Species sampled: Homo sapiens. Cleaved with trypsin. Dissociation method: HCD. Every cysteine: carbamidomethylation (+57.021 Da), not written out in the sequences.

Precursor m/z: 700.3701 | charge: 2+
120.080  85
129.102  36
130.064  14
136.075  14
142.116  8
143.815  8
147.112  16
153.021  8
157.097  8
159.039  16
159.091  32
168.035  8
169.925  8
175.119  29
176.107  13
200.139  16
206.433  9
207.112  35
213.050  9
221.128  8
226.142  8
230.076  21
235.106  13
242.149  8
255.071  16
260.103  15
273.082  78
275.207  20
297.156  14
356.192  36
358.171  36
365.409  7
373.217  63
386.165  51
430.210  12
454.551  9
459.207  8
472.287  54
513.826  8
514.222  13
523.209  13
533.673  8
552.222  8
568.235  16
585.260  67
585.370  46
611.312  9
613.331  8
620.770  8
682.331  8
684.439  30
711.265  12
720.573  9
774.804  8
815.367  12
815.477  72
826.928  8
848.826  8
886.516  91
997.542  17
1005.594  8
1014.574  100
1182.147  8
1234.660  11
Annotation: b1 at 159.039; y1 at 175.119; internal IQ at 242.149; b2-H2O at 255.071; b2 at 273.082; y3-NH3 at 356.192; a3 at 358.171; y3 at 373.217; b3 at 386.165; internal QAMV at 430.210; y4 at 472.287; b4 at 514.222; b5-NH3 at 568.235; b5 at 585.260; y5 at 585.370; y6 at 684.439; b7 at 815.367; y7 at 815.477; y8 at 886.516; y9-NH3 at 997.542; y9 at 1014.574
Hits:
- (+43.01)-DNIQAMVIVPTR (almost certain, 99%)
Modifications: carbamylation on the N-terminus; Elemental formula: C59H102N18O19S; Theoretical neutral mass: 1398.7289 Da; Protein's organism: Homo sapiens; Neutral mass: 1398.726 Da; Residues whose order the peaks leave open: P10-T11